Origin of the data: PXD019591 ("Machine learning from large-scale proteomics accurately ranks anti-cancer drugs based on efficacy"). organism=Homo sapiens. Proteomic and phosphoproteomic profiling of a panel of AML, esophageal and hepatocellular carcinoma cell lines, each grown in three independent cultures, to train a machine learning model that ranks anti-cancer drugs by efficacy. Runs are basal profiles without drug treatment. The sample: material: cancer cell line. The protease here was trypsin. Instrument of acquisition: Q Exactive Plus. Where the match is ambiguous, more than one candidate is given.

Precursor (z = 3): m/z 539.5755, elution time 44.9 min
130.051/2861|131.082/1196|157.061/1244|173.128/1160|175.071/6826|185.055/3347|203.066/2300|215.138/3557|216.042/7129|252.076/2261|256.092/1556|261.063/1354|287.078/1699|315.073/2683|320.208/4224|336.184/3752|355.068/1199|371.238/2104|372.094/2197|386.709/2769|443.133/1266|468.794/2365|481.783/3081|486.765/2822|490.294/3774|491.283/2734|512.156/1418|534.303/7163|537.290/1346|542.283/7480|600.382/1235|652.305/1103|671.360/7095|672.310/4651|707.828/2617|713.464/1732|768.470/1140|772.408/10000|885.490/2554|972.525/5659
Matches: {"DSAY(+79.97)QSITHYRPV": "secure"}
Mods: phosphorylation on Y4
Molecular formula: C68H102N19O25P
Precursor error: +0.9 ppm
Share of listed intensity explained: 72%
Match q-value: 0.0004
Assignments:
m/z 175.071: a2
m/z 185.055: b2-H2O
m/z 203.066: b2
m/z 215.138: y2
m/z 216.042: imm Y(ph)
m/z 256.092: b3-H2O
m/z 287.078: int. AY(+79.97)-CO
m/z 315.073: int. AY(+79.97)
m/z 336.184: y5++
m/z 371.238: y3
m/z 372.094: int. Y(+79.97)Q
m/z 386.709: y6++
m/z 443.133: int. AY(+79.97)Q
m/z 486.765: y8++
m/z 534.303: y4
m/z 542.283: y9-NH3++
m/z 671.360: y5
m/z 672.310: y10++
m/z 707.828: y11++
m/z 772.408: y6
m/z 885.490: y7
m/z 972.525: y8